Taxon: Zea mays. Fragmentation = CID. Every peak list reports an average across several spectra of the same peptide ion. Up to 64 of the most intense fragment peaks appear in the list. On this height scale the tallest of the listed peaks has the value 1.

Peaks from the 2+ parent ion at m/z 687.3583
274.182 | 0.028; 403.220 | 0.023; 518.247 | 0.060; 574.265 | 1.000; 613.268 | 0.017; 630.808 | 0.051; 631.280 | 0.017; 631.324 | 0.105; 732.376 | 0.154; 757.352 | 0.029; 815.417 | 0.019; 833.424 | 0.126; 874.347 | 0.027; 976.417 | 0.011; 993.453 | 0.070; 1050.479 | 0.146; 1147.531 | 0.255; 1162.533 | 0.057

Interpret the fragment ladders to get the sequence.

With m/z 687.3583 and charge 2+, the precursor has a neutral mass of 1372.702 Da.

Take water plus a proton (19.018) as the start and read the y series from the C-terminus:
y2 274.182: +255.164 = a gap (could be R + V, in either order)
y3 403.220: +129.038 = E
y4 518.247: +115.027 = D
y5 631.324: +113.077 = L/I
y6 732.376: +101.052 = T
y7 833.424: +101.048 = T
y? 993.453: +160.029 = a gap (could be C + G, in either order)
y? 1050.479: +57.026 = G
y? 1147.531: +97.052 = P
MH+ minus the last y ion: 226.18 = maybe L/I + L/I

From these steps alone: [226.18]PG[160.029]TTLDE[255.164]. Read L as L or I.

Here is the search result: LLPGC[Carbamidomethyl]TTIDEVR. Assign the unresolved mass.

The gap of 226.18 is LL, calculated 226.168.
The gap of 160.029 is C[Carbamidomethyl], calculated 160.031.
The gap of 255.164 is VR, calculated 255.170.
Its calculated mass is 1372.702 Da, and the precursor gives 1372.702.

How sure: 99%
Assigned peaks:
y2+: 274.182
y3+: 403.220
y4+: 518.247
y10++: 574.265
y11++: 630.808
y5+: 631.324
y6+: 732.376
y7-H2O+: 815.417
y7+: 833.424
y8-NH3+: 976.417
y8+: 993.453
y9+: 1050.479
y10+: 1147.531